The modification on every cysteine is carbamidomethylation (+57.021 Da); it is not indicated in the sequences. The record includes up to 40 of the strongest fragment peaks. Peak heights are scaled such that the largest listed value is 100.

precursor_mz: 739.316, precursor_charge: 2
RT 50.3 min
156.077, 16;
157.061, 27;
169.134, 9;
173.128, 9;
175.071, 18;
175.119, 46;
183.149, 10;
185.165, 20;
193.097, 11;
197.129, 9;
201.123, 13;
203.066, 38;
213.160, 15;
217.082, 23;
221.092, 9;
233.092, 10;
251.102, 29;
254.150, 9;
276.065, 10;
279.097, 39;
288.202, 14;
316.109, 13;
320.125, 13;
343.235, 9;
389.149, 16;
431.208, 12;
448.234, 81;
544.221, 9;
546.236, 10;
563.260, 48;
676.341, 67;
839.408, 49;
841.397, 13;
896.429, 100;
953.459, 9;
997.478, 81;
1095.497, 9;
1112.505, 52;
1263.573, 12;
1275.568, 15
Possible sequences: {"SDYDTGYLDCLR": 0.99}
Mods: only the fixed ones | Monoisotopic mass: 1476.6191 Da | Cleavages seen: 10 of 11 | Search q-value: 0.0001 | From protein: Glucosamine 6-phosphate N-acetyltransferase (MMYC01_204020, A0A175W513) | Residues: 32-43 | Organism: Madurella mycetomatis | Measured neutral mass: 1476.617 Da
Peak assignments:
y7	896.429
y8	997.478
y3	448.234
y5	676.341
y9	1112.505
y6	839.408
y4	563.260
y1	175.119
internal-DY	279.097
b2	203.066
internal-DY-CO	251.102
internal-DT	217.082
a2	175.071
internal-LDC	389.149
y10	1275.568
y2	288.202
y3-NH3	431.208
internal-GY-CO	193.097
internal-DC	276.065
y4-NH3	546.236
internal-GY	221.092

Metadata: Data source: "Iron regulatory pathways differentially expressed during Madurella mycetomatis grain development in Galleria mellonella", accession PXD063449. The biological material was derived from Madurella mycetomatis. Sample conditions: strain: MM55; material: mycelia; treatment: iron limitation; time: 7 days; medium: iron-deplete yeast nitrogen base with glucose and glutamine, pH 6.5; extract: SDS lysate, FASP tryptic digest. Protease for the digest: trypsin. The peptide ions were fragmented by HCD; the mass spectrometer was Q Exactive.